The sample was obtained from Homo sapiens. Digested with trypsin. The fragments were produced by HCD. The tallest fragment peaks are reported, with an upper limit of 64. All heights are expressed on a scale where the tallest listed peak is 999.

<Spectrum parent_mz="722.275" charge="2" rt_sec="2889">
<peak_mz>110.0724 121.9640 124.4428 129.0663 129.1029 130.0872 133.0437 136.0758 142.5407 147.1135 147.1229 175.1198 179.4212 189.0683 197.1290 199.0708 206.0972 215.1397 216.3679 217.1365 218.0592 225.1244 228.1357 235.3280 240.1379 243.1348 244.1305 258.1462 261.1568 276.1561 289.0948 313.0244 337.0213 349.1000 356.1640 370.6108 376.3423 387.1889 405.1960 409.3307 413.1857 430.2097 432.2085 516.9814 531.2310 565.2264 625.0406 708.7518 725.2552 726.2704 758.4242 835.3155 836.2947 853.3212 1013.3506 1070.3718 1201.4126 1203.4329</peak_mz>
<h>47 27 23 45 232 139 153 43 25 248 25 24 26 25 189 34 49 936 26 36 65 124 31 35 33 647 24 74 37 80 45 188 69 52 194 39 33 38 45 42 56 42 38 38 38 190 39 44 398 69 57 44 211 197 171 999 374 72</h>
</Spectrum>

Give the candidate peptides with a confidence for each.
ELMGC[Carbamidomethyl]QC[Carbamidomethyl]C[Carbamidomethyl]EEK - 99%

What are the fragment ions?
[(147.1135, "y1 +K"), (276.1561, "y2 +E"), (405.1960, "y3 +E"), (565.2264, "y4 +C[Carbamidomethyl]"), (725.2552, "y5 +C[Carbamidomethyl]"), (853.3212, "y6 +Q"), (1013.3506, "y7 +C[Carbamidomethyl]"), (1070.3718, "y8 +G"), (1201.4126, "y9 +M"), (243.1348, "b2 +EL"), (129.1029, "y1-H2O"), (130.0872, "y1-NH3"), (258.1462, "y2-H2O"), (387.1889, "y3-H2O"), (835.3155, "y6-H2O"), (836.2947, "y6-NH3"), (225.1244, "b2-H2O"), (356.1640, "b3-H2O"), (413.1857, "b4-H2O"), (215.1397, "a2"), (189.0683, "int. MG"), (218.0592, "int. GC[Carbamidomethyl]"), (289.0948, "int. C[Carbamidomethyl]Q"), (349.1000, "int. MGC[Carbamidomethyl]"), (133.0437, "C(cam) immonium")]

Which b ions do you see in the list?
b2.